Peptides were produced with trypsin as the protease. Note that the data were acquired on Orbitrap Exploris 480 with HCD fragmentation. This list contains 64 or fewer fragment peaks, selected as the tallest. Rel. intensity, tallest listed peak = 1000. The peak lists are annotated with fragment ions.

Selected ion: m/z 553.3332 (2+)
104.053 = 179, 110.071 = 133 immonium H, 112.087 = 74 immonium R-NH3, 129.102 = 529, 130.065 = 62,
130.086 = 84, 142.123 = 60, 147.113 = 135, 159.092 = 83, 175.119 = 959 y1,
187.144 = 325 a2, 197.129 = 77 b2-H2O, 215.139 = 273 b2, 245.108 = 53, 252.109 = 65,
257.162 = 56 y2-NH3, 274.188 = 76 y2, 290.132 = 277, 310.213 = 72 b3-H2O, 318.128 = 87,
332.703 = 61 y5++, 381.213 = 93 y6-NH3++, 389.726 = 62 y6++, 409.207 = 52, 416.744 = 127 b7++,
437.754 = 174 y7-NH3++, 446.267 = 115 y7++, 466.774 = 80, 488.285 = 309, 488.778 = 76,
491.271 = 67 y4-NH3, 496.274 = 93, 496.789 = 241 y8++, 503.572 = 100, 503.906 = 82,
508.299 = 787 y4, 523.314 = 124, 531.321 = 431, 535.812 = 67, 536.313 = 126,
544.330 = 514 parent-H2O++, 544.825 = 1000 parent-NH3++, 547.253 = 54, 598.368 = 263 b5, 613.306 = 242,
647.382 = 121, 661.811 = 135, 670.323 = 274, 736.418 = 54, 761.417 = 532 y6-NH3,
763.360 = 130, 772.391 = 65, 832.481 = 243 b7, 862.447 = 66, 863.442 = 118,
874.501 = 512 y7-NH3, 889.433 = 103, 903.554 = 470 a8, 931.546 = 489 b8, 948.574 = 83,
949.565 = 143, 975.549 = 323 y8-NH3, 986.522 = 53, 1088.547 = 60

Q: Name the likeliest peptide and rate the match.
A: ITINRPHVR
Certainty: 99%

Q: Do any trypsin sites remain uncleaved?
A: Missed sites: 0.

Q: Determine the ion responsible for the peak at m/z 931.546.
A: At m/z 931.546: b8, corresponding to the first 8 residues (ITINRPHV), charge 1+.

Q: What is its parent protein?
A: 1,4-dihydroxy-2-naphthoyl-CoA synthase (menB, B2UMY4), residues 27 to 35.

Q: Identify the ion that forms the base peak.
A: m/z 544.825, ion parent-NH3++, the whole peptide after loss of ammonia.